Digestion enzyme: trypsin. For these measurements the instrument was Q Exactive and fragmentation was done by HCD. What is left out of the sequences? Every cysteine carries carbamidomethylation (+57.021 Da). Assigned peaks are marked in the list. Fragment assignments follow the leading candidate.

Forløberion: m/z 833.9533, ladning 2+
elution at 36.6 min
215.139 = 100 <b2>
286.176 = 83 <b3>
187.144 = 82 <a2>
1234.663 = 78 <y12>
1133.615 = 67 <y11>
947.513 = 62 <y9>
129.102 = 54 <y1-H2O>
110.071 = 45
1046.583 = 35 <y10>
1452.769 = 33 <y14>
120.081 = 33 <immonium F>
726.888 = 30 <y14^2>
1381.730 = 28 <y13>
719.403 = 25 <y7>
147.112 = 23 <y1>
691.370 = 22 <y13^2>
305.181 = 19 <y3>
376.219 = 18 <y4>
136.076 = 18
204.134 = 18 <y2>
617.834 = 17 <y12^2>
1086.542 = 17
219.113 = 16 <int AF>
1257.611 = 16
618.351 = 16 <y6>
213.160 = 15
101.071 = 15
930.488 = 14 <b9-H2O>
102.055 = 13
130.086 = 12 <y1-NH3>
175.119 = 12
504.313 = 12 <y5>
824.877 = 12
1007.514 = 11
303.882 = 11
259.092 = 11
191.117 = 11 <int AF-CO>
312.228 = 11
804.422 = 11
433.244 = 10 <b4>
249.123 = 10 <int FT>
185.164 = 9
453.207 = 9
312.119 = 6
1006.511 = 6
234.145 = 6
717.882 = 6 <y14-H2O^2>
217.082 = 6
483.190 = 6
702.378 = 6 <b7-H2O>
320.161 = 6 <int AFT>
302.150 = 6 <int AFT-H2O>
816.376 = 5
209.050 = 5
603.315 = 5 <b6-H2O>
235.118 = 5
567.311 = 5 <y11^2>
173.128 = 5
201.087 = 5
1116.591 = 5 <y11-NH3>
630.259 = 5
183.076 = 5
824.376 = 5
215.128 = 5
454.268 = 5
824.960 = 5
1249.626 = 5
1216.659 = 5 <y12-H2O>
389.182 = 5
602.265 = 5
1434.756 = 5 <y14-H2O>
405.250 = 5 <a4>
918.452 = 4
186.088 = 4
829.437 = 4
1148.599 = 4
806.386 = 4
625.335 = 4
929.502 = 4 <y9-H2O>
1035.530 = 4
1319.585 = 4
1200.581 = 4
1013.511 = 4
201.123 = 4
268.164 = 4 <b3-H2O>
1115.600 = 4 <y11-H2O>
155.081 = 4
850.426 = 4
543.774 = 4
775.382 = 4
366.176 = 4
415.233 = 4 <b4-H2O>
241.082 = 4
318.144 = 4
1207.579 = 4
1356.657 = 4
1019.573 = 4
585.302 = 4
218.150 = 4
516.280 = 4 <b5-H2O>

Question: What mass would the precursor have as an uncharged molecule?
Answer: Evaluating 2 × (m/z − 1.00728) gives 1665.892 Da.

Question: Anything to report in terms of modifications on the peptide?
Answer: No, none.

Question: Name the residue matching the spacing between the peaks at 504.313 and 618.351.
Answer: Peak-to-peak difference 114.038; matches asparagine (N), residue mass 114.043.

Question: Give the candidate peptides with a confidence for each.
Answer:
  TLAFTSVDLTNKATGK - 0.99

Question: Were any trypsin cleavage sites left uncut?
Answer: Total missed: 1 (after K12).

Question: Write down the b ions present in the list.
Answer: b2, b3 and b4.

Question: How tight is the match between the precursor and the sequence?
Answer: The calculated m/z is 833.9542, so the error is -1.0 ppm.